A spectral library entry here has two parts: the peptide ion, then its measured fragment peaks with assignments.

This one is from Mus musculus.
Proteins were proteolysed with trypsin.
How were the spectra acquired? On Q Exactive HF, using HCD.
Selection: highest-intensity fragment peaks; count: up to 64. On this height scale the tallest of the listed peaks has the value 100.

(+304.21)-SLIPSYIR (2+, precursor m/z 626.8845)
120.081	4	?
136.062	5	?
136.076	51	imm(Y)
156.113	10	?
157.097	5	internal-PS-CO
157.109	5	y1-H2O
158.093	18	y1-NH3
167.082	13	internal-PS-H2O
175.119	84	y1
185.092	13	internal-PS
228.171	4	?
230.171	14	?
233.181	5	?
249.160	12	internal-YI-CO
271.177	14	y2-NH3
277.155	6	internal-YI
288.204	9	y2
305.215	10	whole tag
323.226	6	?
330.145	28	internal-PSY-H2O
348.156	46	internal-PSY
364.252	4	a1
374.236	7	?
392.247	43	b1
433.245	22	?
434.239	11	y3-NH3
435.304	4	?
442.275	3	?
451.267	9	y3
451.321	5	?
461.240	21	internal-IPSY
477.336	13	a2
478.267	4	?
487.321	11	b2-H2O
505.331	73	b2
521.272	5	y4-NH3
575.319	14	?
590.421	18	a3
600.316	4	?
617.341	6	y5-H2O
618.325	59	y5-NH3
618.415	94	b3
635.352	42	y5
726.143	3	?
748.436	12	y6
784.489	12	b5-H2O
802.500	12	b5
861.520	11	y7
947.552	4	b6-H2O
948.555	9	?
1005.575	4	?
1023.596	13	?
1062.607	5	?
1074.603	13	?
1077.612	9	?
1078.615	12	?
1079.619	15	?
1080.621	22	?
1091.624	32	?
1092.624	57	?
1095.634	48	?
1096.637	63	?
1097.642	100	?
1125.636	3	?
Confidence: 99%

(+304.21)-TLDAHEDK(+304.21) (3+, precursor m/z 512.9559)
136.062	3	?
136.087	5	?
152.057	2	?
166.061	4	?
175.119	5	?
181.109	11	internal-AH-CO
192.077	12	?
209.104	26	internal-AH
221.104	3	?
222.157	2	?
230.171	18	?
232.177	2	?
233.181	3	?
239.114	3	internal-HE-CO
248.194	3	?
249.098	5	internal-HE-H2O
267.109	7	internal-HE
305.215	17	whole tag
320.136	2	internal-AHE-H2O
323.216	2	?
323.226	2	?
324.131	2	internal-DAH
338.146	5	internal-AHE
362.236	3	?
364.125	3	internal-HED-H2O
373.172	3	?
382.137	3	internal-HED
383.731	4	?
388.252	2	?
388.288	7	?
398.718	3	?
398.735	3	?
406.262	20	b1
407.742	3	?
409.220	2	?
416.728	11	y4²⁺
421.739	4	b5²⁺
434.260	4	?
434.728	5	?
448.216	2	?
451.320	37	y1
452.247	3	y5²⁺
453.173	4	internal-DAHE
491.316	2	?
491.352	2	a2
499.300	2	?
501.336	3	b2-H2O
519.347	10	b2
536.373	3	?
543.774	2	b7²⁺
548.373	3	?
566.348	33	y2
616.364	2	b3-H2O
633.370	4	?
634.374	100	b3
677.380	8	y3-H2O
677.416	6	a4
695.390	30	y3
705.411	51	b4
720.604	2	?
748.368	2	?
832.450	4	y4
842.470	2	b5
903.486	2	y5
Confidence: 99%

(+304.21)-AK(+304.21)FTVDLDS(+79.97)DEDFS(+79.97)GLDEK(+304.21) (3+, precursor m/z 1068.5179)
120.081	13	imm(F)
136.062	9	?
136.076	8	?
138.055	7	?
152.057	8	?
167.082	6	?
169.134	10	?
173.150	5	?
175.119	13	?
183.150	6	?
195.077	6	?
195.113	6	?
197.129	8	?
199.108	6	?
201.124	6	internal-TV
213.087	5	?
226.119	6	?
227.103	6	?
230.171	37	?
233.181	9	?
241.082	6	?
244.130	5	?
245.077	5	internal-DE
248.194	7	?
272.172	15	?
305.215	40	whole tag
322.241	6	?
323.225	14	?
348.257	12	a1
368.229	13	?
376.252	17	b1
388.288	30	?
392.247	5	?
404.281	5	?
404.781	6	b2²⁺
418.299	6	?
433.273	5	?
434.258	5	?
451.320	100	y1
478.315	6	b3²⁺
528.840	12	b4²⁺
548.373	9	?
550.389	6	?
562.353	18	y2-H2O
564.376	8	?
578.374	5	b5²⁺
580.363	44	y2
635.887	38	b6²⁺
676.433	7	?
679.431	5	?
695.391	20	y3
749.941	8	b8²⁺
808.555	7	b2
841.967	9	b10-H3PO4²⁺
865.496	10	y5
934.518	10	y6-H3PO4
964.000	6	b12-H3PO4²⁺
970.513	9	?
1081.587	14	y7-H3PO4
1115.645	8	?
1155.739	6	b5
1270.763	9	b6
1307.645	5	?
1343.759	4	?
Confidence: 99%

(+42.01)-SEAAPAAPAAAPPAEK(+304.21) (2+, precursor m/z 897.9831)
141.102	12	internal-AP-CO
161.092	2	?
167.118	1	internal-PP-CO
169.097	31	internal-AP
186.124	2	?
187.108	2	?
195.113	3	internal-PP
199.072	5	?
201.087	2	internal-EA
212.140	2	?
230.171	3	?
240.135	47	internal-AAP
241.082	50	b2-H2O
257.161	1	?
258.145	4	?
259.093	19	b2
266.150	4	internal-APP
272.124	1	internal-EAA
283.177	8	?
298.140	1	internal-PAE
302.135	5	a3
305.215	4	whole tag
309.193	1	?
311.172	18	internal-AAPA
312.119	6	b3-H2O
330.130	100	b3
337.187	8	internal-PAAP
354.214	2	?
367.198	1	?
374.730	6	?
380.230	3	?
382.209	5	?
383.156	7	b4-H2O
388.288	3	?
395.193	4	internal-PPAE
401.167	29	b4
408.225	7	internal-PAAPA
413.203	3	?
423.257	18	?
451.267	3	?
451.321	15	y1
479.262	7	internal-PAAPAA
498.220	5	b5
505.277	1	internal-PAAAPP
519.290	1	?
522.304	2	?
541.299	2	?
550.299	4	?
551.247	1	b6-H2O
562.353	1	y2-H2O
569.258	3	b6
580.363	10	y2
616.343	4	?
651.401	11	y3
689.387	1	y12-NH3²⁺
691.388	3	?
748.453	26	y4
827.496	2	y5-H2O
844.505	2	?
845.506	69	y5
916.544	5	y6
987.580	1	y7
1155.672	4	y9
Confidence: 99%